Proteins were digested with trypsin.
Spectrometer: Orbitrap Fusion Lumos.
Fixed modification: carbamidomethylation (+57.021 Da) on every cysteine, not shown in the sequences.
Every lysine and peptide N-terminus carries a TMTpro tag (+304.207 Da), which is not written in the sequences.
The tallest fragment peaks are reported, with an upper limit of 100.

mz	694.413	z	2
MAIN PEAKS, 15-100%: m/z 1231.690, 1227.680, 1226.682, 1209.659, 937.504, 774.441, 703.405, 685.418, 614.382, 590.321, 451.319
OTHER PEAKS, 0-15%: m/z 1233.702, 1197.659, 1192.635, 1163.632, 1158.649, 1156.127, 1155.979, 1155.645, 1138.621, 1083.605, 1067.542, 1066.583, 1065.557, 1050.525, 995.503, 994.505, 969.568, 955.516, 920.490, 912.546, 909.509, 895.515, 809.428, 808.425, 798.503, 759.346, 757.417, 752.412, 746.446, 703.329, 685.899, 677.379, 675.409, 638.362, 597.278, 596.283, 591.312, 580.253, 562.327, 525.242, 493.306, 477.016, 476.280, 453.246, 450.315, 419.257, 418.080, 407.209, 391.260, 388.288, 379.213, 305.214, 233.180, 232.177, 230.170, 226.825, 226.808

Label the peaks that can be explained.
y1 +K = 451.319, y2 +Y = 614.382, y3 +A = 685.418, y4 +L = 798.503, y5 +N = 912.546, y6 +G = 969.568, b1 +N = 419.257, b2 +G = 476.280, b3 +N = 590.321, b4 +L = 703.405, b5 +A = 774.441, b6 +Y = 937.504, y5-NH3 = 895.515, b5-NH3 = 757.417, a1 = 391.260, a3 = 562.327, a4 = 675.409, a5 = 746.446, a6 = 909.509, parent-NH3^2 = 685.899, tag ion = 305.214

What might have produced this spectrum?
NGNLAYK, 99%

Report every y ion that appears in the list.
y1, y2, y3, y4, y5 and y6.

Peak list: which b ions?
b1, b2, b3, b4, b5 and b6.

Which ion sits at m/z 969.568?
At m/z 969.568: y6, corresponding to the last 6 residues (GNLAYK), charge 1+.